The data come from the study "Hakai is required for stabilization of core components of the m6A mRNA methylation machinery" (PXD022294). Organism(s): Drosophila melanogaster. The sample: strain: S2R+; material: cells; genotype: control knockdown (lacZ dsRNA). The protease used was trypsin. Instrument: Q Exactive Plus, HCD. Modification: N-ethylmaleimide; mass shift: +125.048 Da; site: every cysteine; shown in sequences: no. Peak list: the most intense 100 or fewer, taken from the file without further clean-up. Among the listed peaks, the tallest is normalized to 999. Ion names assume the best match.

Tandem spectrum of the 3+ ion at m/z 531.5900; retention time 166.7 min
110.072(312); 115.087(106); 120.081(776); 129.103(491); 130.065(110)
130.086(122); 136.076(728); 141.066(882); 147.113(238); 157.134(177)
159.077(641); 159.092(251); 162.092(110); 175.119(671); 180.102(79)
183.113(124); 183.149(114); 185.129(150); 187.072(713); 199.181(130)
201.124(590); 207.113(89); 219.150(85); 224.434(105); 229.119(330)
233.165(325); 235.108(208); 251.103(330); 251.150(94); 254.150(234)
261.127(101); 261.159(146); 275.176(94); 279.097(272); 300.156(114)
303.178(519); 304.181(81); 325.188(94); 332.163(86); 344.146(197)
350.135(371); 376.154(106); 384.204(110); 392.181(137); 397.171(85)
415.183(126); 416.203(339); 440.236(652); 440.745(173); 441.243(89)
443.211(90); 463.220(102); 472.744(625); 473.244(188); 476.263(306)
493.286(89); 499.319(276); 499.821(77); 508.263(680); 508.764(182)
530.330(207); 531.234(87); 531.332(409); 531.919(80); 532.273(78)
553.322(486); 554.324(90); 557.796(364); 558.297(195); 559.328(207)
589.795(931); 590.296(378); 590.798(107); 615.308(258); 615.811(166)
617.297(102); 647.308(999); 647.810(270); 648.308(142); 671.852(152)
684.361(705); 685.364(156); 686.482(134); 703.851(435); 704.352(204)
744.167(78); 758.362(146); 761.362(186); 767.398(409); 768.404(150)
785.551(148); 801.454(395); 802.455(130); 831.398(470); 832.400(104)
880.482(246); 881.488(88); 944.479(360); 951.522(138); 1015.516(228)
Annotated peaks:
y1	175.12
y2	303.18
y3	440.24
y4	553.32
y5	684.36
y6	831.40
y6^2	416.20
y7	944.48
y7^2	472.74
y8	1015.52
y8^2	508.26
y9^2	589.80
y10^2	647.31
y11^2	703.85
y12^2	761.36
b2	187.07
b3	300.16
b4	415.18
y6-CH4SO	767.40
y6-CH4SO^2	384.20
y7-CH4SO	880.48
y7-CH4SO^2	440.75
y8-CH4SO	951.52
y8-CH4SO^2	476.26
y9-CH4SO^2	557.80
y10-CH4SO^2	615.31
y11-CH4SO^2	671.85
b4-H2O	397.17
a2	159.08
AL-CO internal	157.13
AL internal	185.13
DL-CO internal	201.12
YA-CO internal	207.11
DL internal	229.12
YA internal	235.11
DY-CO internal	251.10
LH internal	251.15
LM(+15.99) internal	261.13
DY internal	279.10
ALM(+15.99) internal	332.16
DLD internal	344.15
DYA internal	350.14
LDY internal	392.18
LDYA internal	463.22
imm(H)	110.07
imm(Y)	136.08
y2 isotope	304.18
y7-CH4SO^2 isotope	441.24
y7^2 isotope	473.24
y8^2 isotope	508.76
y4 isotope	554.32
y9-CH4SO^2 isotope	558.30
y9^2 isotope	590.30
y9^2 2nd isotope	590.80
y10-CH4SO^2 isotope	615.81
y10^2 isotope	647.81
y10^2 2nd isotope	648.31
y5 isotope	685.36
y11^2 isotope	704.35
y6-CH4SO isotope	768.40
y6 isotope	832.40
y7-CH4SO isotope	881.49
Matches:
1. ADLDYALM(+15.99)MLHQR (fairly high)
Mods: oxidation on M8 | Error: -0.3 ppm | Intensity explained: 72%